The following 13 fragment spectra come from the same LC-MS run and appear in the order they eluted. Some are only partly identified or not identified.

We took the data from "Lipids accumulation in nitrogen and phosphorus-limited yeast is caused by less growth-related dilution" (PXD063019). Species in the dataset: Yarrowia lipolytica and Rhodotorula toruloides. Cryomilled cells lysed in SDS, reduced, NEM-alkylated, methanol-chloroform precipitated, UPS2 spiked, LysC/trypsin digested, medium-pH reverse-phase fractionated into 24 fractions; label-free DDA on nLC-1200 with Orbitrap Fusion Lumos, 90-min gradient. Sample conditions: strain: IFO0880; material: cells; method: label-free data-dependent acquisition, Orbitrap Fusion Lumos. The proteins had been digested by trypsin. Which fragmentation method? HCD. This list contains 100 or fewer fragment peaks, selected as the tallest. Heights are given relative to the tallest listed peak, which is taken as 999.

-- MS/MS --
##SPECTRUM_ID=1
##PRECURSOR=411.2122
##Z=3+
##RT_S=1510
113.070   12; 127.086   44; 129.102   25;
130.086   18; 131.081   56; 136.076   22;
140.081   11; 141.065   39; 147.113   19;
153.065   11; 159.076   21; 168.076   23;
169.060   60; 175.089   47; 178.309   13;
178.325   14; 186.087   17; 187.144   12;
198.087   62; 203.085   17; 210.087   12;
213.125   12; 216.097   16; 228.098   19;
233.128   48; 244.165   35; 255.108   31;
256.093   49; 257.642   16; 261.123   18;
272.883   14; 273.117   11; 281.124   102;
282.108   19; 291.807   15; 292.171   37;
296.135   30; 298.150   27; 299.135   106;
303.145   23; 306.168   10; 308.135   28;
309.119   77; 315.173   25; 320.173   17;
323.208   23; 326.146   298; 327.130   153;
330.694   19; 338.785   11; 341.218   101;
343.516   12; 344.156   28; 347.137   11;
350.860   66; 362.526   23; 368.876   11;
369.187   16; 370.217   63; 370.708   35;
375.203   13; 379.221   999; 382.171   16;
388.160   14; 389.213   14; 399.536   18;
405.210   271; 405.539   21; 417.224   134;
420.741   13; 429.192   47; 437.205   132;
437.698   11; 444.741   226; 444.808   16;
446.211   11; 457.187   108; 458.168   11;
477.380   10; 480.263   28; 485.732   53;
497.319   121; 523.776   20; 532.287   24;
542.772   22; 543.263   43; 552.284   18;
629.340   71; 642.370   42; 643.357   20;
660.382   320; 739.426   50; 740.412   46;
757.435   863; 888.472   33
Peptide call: QGSAMPYRPPK
Assignment confidence: confident, 99%
Mods: none | Theoretical neutral mass: 1230.6179 Da | Precursor mass error: -2.6 ppm | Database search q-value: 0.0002 | Neutral mass: 1230.615 Da
Ion assignments: 129.102 = y1-H2O | 130.086 = y1-NH3 | 131.081 = int. SA-CO | 136.076 = Y immonium | 141.065 = int. SA-H2O | 147.113 = y1 | 159.076 = int. SA | 168.076 = b2-H2O | 169.060 = b2-NH3 | 175.089 = int. AM-CO | 186.087 = b2 | 198.087 = int. GSA-H2O | 203.085 = int. AM | 216.097 = int. GSA | 233.128 = int. PY-CO | 244.165 = y2 | 255.108 = b3-H2O | 256.093 = b3-NH3 | 261.123 = int. PY | 273.117 = b3 | 320.173 = int. YR | 323.208 = y3-H2O | 326.146 = b4-H2O | 327.130 = b4-NH3 | 330.694 = y5 2+ | 341.218 = y3 | 344.156 = b4 | 347.137 = int. GSAM | 370.708 = y6-NH3 2+ | 379.221 = y6 2+ | 405.210 = precursor-H2O 3+ | 405.539 = precursor-NH3 3+ | 417.224 = int. PYR | 437.205 = b8-H2O 2+ | 437.698 = b8-NH3 2+ | 444.741 = y7 2+ | 446.211 = b8 2+ | 457.187 = b5-H2O | 458.168 = b5-NH3 | 480.263 = y8 2+ | 485.732 = b9-H2O 2+ | 497.319 = y4 | 523.776 = y9 2+ | 543.263 = b10 2+ | 552.284 = y10 2+ | 643.357 = y5-NH3 | 660.382 = y5 | 740.412 = y6-NH3 | 757.435 = y6 | 888.472 = y7

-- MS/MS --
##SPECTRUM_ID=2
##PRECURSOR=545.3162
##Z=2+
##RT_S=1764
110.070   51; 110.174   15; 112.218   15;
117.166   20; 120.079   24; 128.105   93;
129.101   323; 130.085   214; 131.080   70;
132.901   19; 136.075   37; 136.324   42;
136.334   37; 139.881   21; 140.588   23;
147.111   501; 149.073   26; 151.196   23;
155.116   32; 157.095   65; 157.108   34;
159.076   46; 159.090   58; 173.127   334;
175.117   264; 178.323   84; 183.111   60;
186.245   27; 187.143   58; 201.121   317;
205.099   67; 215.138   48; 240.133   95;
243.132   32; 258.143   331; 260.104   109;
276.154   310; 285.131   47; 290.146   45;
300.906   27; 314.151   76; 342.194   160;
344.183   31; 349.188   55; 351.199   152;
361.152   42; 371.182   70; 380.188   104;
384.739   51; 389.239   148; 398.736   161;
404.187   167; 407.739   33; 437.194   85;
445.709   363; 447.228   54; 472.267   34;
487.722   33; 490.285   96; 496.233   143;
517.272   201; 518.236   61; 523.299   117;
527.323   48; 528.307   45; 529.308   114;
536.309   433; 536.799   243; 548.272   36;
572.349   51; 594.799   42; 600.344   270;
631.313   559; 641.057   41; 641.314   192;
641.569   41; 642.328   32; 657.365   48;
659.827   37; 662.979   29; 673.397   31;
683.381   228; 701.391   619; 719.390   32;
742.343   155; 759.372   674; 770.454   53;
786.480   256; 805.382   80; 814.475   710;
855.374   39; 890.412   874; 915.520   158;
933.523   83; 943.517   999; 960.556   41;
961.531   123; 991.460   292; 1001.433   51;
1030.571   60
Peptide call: RTSALATLEK
Assignment confidence: leaning, 80%
Neutral mass: 1088.618 Da
Ion assignments: 129.101 = y1-H2O | 130.085 = y1-NH3 | 131.080 = int. SA-CO | 147.111 = y1 | 159.076 = int. SA | 187.143 = int. TL-CO | 215.138 = int. TL | 243.132 = int. LE | 258.143 = y2-H2O | 276.154 = y2 | 342.194 = b7-H2O 2+ | 344.183 = int. TLE | 351.199 = b7 2+ | 389.239 = y3 | 398.736 = b8-H2O 2+ | 407.739 = b8 2+ | 472.267 = b9 2+ | 490.285 = y4 | 529.308 = b5 | 536.309 = precursor-H2O 2+ | 536.799 = precursor-NH3 2+ | 572.349 = a6 | 600.344 = b6 | 673.397 = a7 | 683.381 = b7-H2O | 701.391 = b7 | 786.480 = a8 | 814.475 = b8 | 915.520 = y9-H2O | 933.523 = y9 | 943.517 = b9
Probable second peptide in the scan: VTMQNLNDR/2 at m/z 545.77, with 175.117 = y1 | 201.121 = b2 | 290.146 = y2 | 404.187 = y3 | 517.272 = y4 | 631.313 = y5 | 759.372 = y6 | 890.412 = y7 | 991.460 = y8

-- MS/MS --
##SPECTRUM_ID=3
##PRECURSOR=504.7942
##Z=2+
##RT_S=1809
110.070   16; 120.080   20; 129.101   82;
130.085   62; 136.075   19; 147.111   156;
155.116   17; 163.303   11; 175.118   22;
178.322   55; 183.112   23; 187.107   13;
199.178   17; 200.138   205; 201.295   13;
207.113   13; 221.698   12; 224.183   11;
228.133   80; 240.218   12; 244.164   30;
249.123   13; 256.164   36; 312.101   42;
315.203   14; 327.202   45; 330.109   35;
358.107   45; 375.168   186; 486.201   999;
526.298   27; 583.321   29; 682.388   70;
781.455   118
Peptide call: none found
Neutral mass: 1007.574 Da

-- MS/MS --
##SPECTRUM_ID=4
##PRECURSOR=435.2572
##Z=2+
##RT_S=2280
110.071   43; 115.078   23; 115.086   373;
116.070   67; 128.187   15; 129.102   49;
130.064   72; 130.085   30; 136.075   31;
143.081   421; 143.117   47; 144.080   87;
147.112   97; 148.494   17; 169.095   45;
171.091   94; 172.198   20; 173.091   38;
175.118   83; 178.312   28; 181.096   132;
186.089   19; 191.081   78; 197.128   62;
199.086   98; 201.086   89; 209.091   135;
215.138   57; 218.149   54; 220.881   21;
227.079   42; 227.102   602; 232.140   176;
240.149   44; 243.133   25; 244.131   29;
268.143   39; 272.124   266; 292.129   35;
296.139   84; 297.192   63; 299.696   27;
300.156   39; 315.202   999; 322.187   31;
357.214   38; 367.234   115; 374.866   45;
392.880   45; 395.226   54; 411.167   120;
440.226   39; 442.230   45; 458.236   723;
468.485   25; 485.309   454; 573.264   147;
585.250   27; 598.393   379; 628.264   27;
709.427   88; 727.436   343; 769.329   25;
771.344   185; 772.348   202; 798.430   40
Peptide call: none found
Neutral mass: 868.500 Da

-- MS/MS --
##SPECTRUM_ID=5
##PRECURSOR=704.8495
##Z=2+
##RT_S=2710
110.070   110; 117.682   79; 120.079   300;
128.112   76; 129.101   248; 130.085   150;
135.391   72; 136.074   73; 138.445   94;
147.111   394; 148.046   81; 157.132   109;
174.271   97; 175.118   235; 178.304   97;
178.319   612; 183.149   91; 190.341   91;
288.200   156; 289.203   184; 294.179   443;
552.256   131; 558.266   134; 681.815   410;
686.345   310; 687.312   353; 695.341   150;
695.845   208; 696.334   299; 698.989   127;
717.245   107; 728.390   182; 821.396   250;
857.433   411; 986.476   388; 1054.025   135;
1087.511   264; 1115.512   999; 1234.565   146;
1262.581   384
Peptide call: RVEETLEEEFK
Assignment confidence: leaning, 80%
Neutral mass: 1407.684 Da
Ion assignments: 120.079 = F immonium | 129.101 = y1-H2O | 130.085 = y1-NH3 | 147.111 = y1 | 294.179 = y2 | 552.256 = y4 | 558.266 = b9 2+ | 695.845 = precursor-H2O 2+ | 696.334 = precursor-NH3 2+ | 728.390 = b6 | 857.433 = b7 | 986.476 = b8 | 1087.511 = a9 | 1115.512 = b9 | 1234.565 = y10-H2O | 1262.581 = b10

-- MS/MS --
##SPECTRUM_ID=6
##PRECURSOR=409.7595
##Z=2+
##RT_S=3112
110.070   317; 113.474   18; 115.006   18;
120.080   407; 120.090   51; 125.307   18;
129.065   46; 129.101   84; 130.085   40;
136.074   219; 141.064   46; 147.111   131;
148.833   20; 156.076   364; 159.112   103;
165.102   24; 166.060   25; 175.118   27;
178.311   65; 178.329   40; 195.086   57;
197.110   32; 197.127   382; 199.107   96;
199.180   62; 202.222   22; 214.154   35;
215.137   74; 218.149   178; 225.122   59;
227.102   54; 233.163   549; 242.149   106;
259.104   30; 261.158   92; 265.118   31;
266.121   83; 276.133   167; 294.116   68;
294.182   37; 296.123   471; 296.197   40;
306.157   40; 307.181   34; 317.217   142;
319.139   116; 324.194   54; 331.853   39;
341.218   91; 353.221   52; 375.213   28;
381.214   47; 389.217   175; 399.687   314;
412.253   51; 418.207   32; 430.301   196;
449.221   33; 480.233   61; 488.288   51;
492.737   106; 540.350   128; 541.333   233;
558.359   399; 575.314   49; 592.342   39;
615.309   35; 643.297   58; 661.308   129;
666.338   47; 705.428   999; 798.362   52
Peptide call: IFQLVAK
Assignment confidence: fairly confident, 95%
Mods: none | Theoretical neutral mass: 817.5062 Da | Precursor mass error: -2.1 ppm | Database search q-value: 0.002 | Neutral mass: 817.504 Da
Ion assignments: 120.080 = F immonium | 129.101 = y1-H2O | 130.085 = y1-NH3 | 147.111 = y1 | 214.154 = int. QL-CO | 218.149 = y2 | 233.163 = a2 | 242.149 = int. QL | 261.158 = b2 | 276.133 = int. FQ | 317.217 = y3 | 341.218 = int. QLV | 353.221 = y6 2+ | 389.217 = b3 | 412.253 = int. QLVA | 430.301 = y4 | 488.288 = int. FQLV | 541.333 = y5-NH3 | 558.359 = y5 | 705.428 = y6

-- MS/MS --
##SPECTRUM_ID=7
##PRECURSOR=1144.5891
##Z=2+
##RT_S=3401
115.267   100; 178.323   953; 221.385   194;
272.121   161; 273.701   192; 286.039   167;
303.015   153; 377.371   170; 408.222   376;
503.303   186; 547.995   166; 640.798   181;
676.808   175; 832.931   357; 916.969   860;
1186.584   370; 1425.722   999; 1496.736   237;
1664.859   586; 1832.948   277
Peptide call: LAEAAPAPAAPAAPTEEQIAEAAK
Assignment confidence: tentative, 60%
Neutral mass: 2287.164 Da
Ion assignments: 408.222 = int. PAPAA | 832.931 = y17 2+ | 916.969 = y19 2+ | 1186.584 = y11 | 1425.722 = y14 | 1496.736 = y15 | 1664.859 = y17 | 1832.948 = y19

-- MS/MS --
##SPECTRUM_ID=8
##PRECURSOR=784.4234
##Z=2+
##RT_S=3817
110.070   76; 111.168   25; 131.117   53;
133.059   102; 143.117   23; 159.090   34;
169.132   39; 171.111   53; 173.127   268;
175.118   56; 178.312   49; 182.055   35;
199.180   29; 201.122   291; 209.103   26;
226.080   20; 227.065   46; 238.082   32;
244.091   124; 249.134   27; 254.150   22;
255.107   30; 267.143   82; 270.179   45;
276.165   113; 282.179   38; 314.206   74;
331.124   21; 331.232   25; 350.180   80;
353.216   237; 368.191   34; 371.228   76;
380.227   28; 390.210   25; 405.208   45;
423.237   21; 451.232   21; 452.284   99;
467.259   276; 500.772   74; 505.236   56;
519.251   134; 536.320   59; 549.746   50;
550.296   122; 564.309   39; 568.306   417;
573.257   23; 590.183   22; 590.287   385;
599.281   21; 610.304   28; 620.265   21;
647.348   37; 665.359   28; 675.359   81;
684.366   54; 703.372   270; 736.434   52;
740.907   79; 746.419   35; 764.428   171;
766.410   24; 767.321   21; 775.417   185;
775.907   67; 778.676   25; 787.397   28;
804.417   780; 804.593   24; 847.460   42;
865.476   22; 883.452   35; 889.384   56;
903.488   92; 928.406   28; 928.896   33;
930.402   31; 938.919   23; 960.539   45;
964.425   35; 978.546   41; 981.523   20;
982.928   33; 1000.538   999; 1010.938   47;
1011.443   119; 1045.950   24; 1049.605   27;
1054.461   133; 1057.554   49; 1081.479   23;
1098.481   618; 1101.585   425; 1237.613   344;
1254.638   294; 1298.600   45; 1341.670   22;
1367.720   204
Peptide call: no confident match
Neutral mass: 1566.832 Da

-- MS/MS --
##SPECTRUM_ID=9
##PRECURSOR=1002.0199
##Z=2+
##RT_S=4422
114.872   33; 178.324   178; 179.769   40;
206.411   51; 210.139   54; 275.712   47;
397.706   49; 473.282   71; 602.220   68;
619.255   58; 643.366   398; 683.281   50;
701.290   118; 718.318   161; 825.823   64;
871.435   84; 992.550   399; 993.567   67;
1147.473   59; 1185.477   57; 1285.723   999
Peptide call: no reliable match
Neutral mass: 2002.025 Da

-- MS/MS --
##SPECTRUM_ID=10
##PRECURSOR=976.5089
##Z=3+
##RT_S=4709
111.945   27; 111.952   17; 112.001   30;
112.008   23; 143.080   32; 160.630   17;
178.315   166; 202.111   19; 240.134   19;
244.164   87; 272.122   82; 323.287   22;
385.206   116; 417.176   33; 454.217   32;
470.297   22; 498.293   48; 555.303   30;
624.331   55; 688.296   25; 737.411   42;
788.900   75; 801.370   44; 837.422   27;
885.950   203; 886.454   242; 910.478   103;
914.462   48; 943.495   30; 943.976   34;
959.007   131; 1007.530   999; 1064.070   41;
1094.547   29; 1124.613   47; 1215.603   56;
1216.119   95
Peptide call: AAELLGC[Nethylmaleimide]IPPPPVLESTPSVTRPQDSK
Assignment confidence: tentative, 50%
Neutral mass: 2926.505 Da
Ion assignments: 143.080 = b2 | 272.122 = b3 | 385.206 = b4 | 470.297 = a5 | 498.293 = b5 | 555.303 = b6 | 910.478 = y17-H2O 2+ | 959.007 = y18-H2O 2+ | 1007.530 = y19-H2O 2+ | 1064.070 = y20-H2O 2+ | 1215.603 = y22 2+

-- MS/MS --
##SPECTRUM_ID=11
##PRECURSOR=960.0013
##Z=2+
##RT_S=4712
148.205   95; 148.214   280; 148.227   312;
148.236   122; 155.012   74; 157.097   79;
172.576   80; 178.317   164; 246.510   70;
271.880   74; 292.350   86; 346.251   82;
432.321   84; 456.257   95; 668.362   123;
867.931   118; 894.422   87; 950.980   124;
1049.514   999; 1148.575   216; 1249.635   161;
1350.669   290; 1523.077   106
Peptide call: LAPSSITTVPNWTTFAGR
Assignment confidence: fairly confident, 90%
Mods: none | Theoretical neutral mass: 1917.9949 Da | Precursor mass error: -3.5 ppm | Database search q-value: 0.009 | Neutral mass: 1917.988 Da
Ion assignments: 867.931 = y16 2+ | 950.980 = precursor-H2O 2+ | 1049.514 = y9 | 1148.575 = y10 | 1249.635 = y11 | 1350.669 = y12

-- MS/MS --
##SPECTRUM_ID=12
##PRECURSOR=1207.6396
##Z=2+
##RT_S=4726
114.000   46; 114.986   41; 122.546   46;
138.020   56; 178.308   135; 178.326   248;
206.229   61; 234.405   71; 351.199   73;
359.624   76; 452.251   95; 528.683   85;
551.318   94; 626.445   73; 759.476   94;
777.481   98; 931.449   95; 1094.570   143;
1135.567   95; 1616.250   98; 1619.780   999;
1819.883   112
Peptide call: LLPATVTVPVSSGGGFPASSPVMSR
Assignment confidence: tentative, 60%
Neutral mass: 2413.265 Da
Ion assignments: 777.481 = b8-H2O | 931.449 = y9 | 1094.570 = y23 2+ | 1135.567 = y11 | 1619.780 = y17 | 1819.883 = y19

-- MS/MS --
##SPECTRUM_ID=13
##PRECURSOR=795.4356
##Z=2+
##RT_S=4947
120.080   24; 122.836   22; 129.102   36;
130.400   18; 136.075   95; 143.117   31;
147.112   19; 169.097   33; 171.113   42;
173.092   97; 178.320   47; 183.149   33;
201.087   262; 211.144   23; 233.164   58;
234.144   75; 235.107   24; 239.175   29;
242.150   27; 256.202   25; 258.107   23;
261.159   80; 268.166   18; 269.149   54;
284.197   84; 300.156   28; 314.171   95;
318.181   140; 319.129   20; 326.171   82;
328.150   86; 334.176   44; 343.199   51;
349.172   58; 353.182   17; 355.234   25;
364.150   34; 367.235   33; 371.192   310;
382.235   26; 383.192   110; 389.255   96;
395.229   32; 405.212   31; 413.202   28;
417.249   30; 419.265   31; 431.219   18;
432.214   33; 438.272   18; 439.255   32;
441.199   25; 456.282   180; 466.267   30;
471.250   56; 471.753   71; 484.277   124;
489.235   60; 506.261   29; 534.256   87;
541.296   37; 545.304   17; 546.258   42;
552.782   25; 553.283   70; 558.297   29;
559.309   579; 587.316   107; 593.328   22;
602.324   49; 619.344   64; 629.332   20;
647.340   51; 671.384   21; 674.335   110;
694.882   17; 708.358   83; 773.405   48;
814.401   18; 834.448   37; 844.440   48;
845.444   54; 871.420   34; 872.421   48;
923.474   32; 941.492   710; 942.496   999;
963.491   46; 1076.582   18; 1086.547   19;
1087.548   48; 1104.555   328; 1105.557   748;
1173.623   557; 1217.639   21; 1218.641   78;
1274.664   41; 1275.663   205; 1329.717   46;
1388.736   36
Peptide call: FLGVPIEYIGTGPAR
Assignment confidence: fairly confident, 90%
Mods: none | Theoretical neutral mass: 1588.8613 Da | Precursor mass error: -2.9 ppm | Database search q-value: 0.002 | Neutral mass: 1588.857 Da
Ion assignments: 120.080 = F immonium | 136.075 = Y immonium | 233.164 = a2 | 261.159 = b2 | 318.181 = b3 | 389.255 = a4 | 417.249 = b4 | 558.297 = y6 | 587.316 = y11 2+ | 671.384 = y7 | 834.448 = y8 | 963.491 = y9 | 1076.582 = y10 | 1173.623 = y11 | 1329.717 = y13